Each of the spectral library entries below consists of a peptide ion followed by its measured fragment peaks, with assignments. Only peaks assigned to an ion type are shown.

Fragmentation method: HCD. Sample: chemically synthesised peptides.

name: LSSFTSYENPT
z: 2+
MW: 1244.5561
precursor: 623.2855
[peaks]
120.0806 (rel. 12) = imm F;
136.0755 (rel. 10) = imm Y;
173.1284 (rel. 49) = a(2);
183.1135 (rel. 15) = b(2)-H2O;
199.1077 (rel. 100) = y(2)-H2O;
201.1232 (rel. 63) = b(2);
207.1132 (rel. 26) = internal SF-CO;
217.1185 (rel. 53) = y(2);
235.1071 (rel. 19) = internal SF;
270.1443 (rel. 66) = b(3)-H2O;
288.1561 (rel. 12) = b(3);
313.1504 (rel. 49) = y(3)-H2O;
331.1614 (rel. 19) = y(3);
336.1551 (rel. 9) = internal SFT;
417.2129 (rel. 20) = b(4)-H2O;
423.1885 (rel. 12) = internal SSFT;
442.1941 (rel. 25) = y(4)-H2O;
494.1846 (rel. 17) = internal SYEN;
518.2617 (rel. 12) = b(5)-H2O;
536.2733 (rel. 11) = b(5);
605.2639 (rel. 63) = y(5)-H2O;
614.2800 (rel. 27) = prec-H2O 2+;
692.2867 (rel. 53) = y(6)-H2O;
793.3351 (rel. 56) = y(7)-H2O;
794.3242 (rel. 23) = y(7)-NH3;
940.4141 (rel. 14) = y(8)-H2O;
1011.4451 (rel. 9) = b(9)-H2O;
1027.4401 (rel. 18) = y(9)-H2O;
1028.4286 (rel. 8) = y(9)-NH3;
1029.4559 (rel. 15) = b(9)
Estimated confidence: confident

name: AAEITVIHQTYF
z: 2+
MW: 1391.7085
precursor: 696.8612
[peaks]
102.0547 (rel. 15) = imm E;
110.0714 (rel. 21) = imm H;
115.0869 (rel. 47) = a(2);
120.0810 (rel. 26) = imm F;
136.0758 (rel. 81) = imm Y;
143.0816 (rel. 89) = b(2);
166.0863 (rel. 35) = y(1);
173.0919 (rel. 8) = internal AE-CO;
197.1285 (rel. 16) = internal IT-H2O;
201.0873 (rel. 14) = internal AE;
215.1387 (rel. 23) = internal IT;
243.1336 (rel. 9) = internal EI;
244.1302 (rel. 11) = a(3);
251.1508 (rel. 15) = internal IH;
266.1251 (rel. 32) = internal HQ;
272.1243 (rel. 100) = b(3);
314.1687 (rel. 8) = internal AEI;
329.1517 (rel. 21) = y(2);
349.1635 (rel. 8) = internal HQT-H2O;
350.2183 (rel. 8) = internal VIH;
357.2130 (rel. 8) = a(4);
367.1742 (rel. 10) = internal HQT;
379.2091 (rel. 15) = internal IHQ;
385.2066 (rel. 12) = b(4);
451.2668 (rel. 21) = internal TVIH;
454.2315 (rel. 9) = y(7) 2+;
486.2523 (rel. 10) = b(5);
567.3145 (rel. 14) = b(6)-H2O;
585.3199 (rel. 8) = b(6);
677.3090 (rel. 10) = y(5)-H2O;
808.4008 (rel. 18) = y(6);
907.4548 (rel. 9) = y(7);
963.5232 (rel. 10) = b(9);
990.4991 (rel. 9) = y(8)-H2O;
1008.5119 (rel. 41) = y(8);
1046.5525 (rel. 24) = b(10)-H2O;
1064.5660 (rel. 26) = b(10);
1121.6002 (rel. 12) = y(9)
Estimated confidence: confident